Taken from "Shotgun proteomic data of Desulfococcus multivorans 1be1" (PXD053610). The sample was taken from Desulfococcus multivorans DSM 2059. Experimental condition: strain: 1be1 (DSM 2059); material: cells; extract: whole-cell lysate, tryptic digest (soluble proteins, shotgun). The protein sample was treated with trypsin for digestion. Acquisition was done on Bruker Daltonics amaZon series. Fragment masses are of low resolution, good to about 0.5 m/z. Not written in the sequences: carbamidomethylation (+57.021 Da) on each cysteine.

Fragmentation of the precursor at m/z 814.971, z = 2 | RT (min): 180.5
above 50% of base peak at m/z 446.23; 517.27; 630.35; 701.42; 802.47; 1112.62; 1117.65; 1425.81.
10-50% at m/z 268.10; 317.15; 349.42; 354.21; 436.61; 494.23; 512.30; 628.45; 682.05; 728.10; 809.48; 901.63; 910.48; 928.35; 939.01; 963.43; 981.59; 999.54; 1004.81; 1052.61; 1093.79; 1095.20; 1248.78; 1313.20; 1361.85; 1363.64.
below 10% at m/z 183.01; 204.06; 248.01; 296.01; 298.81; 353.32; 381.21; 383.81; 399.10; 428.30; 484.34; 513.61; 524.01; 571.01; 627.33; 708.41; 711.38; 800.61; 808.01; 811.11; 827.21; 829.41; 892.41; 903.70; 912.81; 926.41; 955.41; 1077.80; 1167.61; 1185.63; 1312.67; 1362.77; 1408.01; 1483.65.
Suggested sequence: GPIIMDTVTALAELGK
Probability correct: 0.99
Lower-ranked matches: none
Mods: none; Intensity explained: 70%; From protein: Adenylylsulfate reductase, alpha subunit (dsmv_0618, S7UU91); Residues: 343-358; Protein's organism: Desulfococcus multivorans; Precursor neutral mass: 1627.927 Da; Order not fixed by the main ion series: G1-I3, G15-K16
Annotated peaks: y2 at 204.06, b3 at 268.10, y3 at 317.15, a4 at 353.32, b4 at 381.21, y4-H2O at 428.30, y4 at 446.23, a5 at 484.34, b5-H2O at 494.23, b5 at 512.30, y5 at 517.27, b6 at 627.33, y6 at 630.35, y7 at 701.42, b7-NH3 at 711.38, y8 at 802.47, b8-H2O at 809.48, y9 at 901.63, b9-H2O at 910.48, b9 at 928.35, b10-H2O at 981.59, b10 at 999.54, b11 at 1112.62, y11 at 1117.65, y12 at 1248.78, b13 at 1312.67, y13 at 1361.85, y13 13C at 1362.77, b14 at 1425.81